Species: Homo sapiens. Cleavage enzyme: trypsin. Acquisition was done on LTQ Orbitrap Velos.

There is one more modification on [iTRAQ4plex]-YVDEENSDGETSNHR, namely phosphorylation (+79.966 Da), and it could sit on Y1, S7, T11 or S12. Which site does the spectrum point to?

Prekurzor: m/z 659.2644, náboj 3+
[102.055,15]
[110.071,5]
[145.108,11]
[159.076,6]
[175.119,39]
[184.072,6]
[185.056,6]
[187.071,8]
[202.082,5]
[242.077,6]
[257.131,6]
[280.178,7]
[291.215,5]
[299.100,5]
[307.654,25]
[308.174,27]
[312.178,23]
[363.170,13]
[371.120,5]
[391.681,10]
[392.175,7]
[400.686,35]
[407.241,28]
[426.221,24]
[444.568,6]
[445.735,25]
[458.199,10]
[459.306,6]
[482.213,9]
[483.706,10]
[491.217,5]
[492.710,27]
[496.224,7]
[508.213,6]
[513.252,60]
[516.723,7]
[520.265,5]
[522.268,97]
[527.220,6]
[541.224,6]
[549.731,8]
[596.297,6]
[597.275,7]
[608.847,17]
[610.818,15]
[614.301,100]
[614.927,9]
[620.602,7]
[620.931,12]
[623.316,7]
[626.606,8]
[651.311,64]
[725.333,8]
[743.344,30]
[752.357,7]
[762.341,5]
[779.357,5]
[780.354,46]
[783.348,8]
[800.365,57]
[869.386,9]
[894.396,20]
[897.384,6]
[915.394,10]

S7 is the modified position, so the peptide reads [iTRAQ4plex]-YVDEENS[Phospho]DGETSNHR. Checked against y7++ at 400.686, y5 at 614.301 and y7 at 800.365: S7 fits, no fit for T11. When tested against y4 at 513.252, y5 at 614.301 and y7 at 800.365, the placement at S7 holds and the placement at S12 does not. Modification at S7 explains b3 at 522.268, b4 at 651.311 and b5 at 780.354; modification at Y1 does not.

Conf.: 99%
Assigned peaks: 175.119 y1; 312.178 y2; 426.221 y3; 513.252 y4; 257.131 y4++; 614.301 y5; 307.654 y5++; 743.344 y6; 800.365 y7; 400.686 y7++; 915.394 y8; 458.199 y8++; 308.174 b1; 407.241 b2; 522.268 b3; 651.311 b4; 780.354 b5; 894.396 b6; 496.224 y4-NH3; 597.275 y5-NH3; 725.333 y6-H2O; 363.170 y6-H2O++; 391.681 y7-H2O++; 392.175 y7-NH3++; 897.384 y8-H2O; 492.710 y9-H3PO4++; 549.731 y10-H3PO4++; 762.341 b5-H2O; 280.178 a1; 623.316 a4; 752.357 a5; 626.606 parent-H3PO4+++; 159.076 internal GE-CO; 184.072 internal SN-H2O; 187.071 internal GE; 202.082 internal SN; 102.055 imm E; 110.071 imm H; 145.108 whole tag